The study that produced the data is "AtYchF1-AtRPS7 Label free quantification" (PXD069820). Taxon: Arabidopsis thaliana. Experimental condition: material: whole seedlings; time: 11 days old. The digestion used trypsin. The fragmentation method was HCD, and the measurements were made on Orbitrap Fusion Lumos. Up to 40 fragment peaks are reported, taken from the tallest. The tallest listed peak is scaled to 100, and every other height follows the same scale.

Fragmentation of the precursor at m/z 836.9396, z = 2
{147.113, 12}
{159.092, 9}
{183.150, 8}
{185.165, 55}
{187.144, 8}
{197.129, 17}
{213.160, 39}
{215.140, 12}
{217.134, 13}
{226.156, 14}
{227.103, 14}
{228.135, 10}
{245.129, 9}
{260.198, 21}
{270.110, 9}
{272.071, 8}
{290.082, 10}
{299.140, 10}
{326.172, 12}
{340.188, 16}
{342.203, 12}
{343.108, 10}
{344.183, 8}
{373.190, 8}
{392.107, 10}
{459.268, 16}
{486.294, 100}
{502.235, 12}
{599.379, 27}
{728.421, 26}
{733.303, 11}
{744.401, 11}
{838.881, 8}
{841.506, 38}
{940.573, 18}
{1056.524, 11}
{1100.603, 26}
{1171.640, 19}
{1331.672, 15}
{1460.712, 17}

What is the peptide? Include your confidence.
IVEC[Carbamidomethyl]AC[Carbamidomethyl]VIELPELK (prob. 99%)

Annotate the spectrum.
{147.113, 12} y1
{159.092, 9} unassigned
{183.150, 8} unassigned
{185.165, 55} a2
{187.144, 8} unassigned
{197.129, 17} unassigned
{213.160, 39} b2
{215.140, 12} unassigned
{217.134, 13} unassigned
{226.156, 14} unassigned
{227.103, 14} internal-PE
{228.135, 10} unassigned
{245.129, 9} unassigned
{260.198, 21} y2
{270.110, 9} unassigned
{272.071, 8} internal-EC[Carbamidomethyl]-18
{290.082, 10} internal-EC[Carbamidomethyl]
{299.140, 10} unassigned
{326.172, 12} unassigned
{340.188, 16} internal-ELP
{342.203, 12} b3
{343.108, 10} unassigned
{344.183, 8} unassigned
{373.190, 8} internal-C[Carbamidomethyl]VI
{392.107, 10} internal-C[Carbamidomethyl]AC[Carbamidomethyl]
{459.268, 16} unassigned
{486.294, 100} y4
{502.235, 12} b4
{599.379, 27} y5
{728.421, 26} y6
{733.303, 11} b6
{744.401, 11} unassigned
{838.881, 8} unassigned
{841.506, 38} y7
{940.573, 18} y8
{1056.524, 11} unassigned
{1100.603, 26} y9
{1171.640, 19} y10
{1331.672, 15} y11
{1460.712, 17} y12

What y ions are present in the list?
y1, y2, y4, y5, y6, y7, y8, y9, y10, y11 and y12.

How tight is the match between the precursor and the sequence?
The theoretical m/z is 836.9361, which gives an error of +4.2 ppm.

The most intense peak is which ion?
m/z 486.294: y4, the last 4 residues (PELK), charge 1+.

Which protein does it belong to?
Adenine phosphoribosyltransferase 1, chloroplastic (APT1, P31166), residues 212 to 225 (not unique: other genes encoding it, 2).